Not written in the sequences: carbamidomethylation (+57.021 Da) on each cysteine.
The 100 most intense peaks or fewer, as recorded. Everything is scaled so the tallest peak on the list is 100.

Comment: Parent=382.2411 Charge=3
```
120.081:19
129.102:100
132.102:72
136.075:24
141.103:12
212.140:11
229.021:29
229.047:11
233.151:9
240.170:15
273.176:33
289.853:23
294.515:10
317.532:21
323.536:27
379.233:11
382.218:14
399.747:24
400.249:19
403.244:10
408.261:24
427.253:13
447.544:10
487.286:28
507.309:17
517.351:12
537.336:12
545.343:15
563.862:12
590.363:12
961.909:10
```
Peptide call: KKYGLKPPTL
Probability correct: 0.99
Calculated monoisotopic mass: 1143.7016 Da | Precursor error: -0.1 ppm | Bond coverage: 6 of 9 | From protein: Mitochondrial import receptor subunit TOM70 (TOMM70, O94826) | Protein's organism: Homo sapiens | Order not shown by the fragments: Y3-L5
Fragment ions: [(129.102, "b2²⁺"), (132.102, "y1"), (136.075, "imm(Y)"), (233.151, "y2"), (240.170, "b2-NH3"), (399.747, "b7-NH3²⁺"), (400.249, "b7-NH3²⁺ iso1"), (408.261, "b7²⁺"), (427.253, "y4"), (507.309, "b9²⁺"), (537.336, "y5-H2O"), (590.363, "b5")]

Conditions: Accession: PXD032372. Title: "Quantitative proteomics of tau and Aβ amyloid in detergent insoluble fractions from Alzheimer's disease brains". Biological source: Homo sapiens. Sample details: material: frontal cortex; clinical group: Alzheimer's disease. The digesting enzyme was Lys-N. The peptide ions were fragmented by HCD; the mass spectrometer was Orbitrap Eclipse.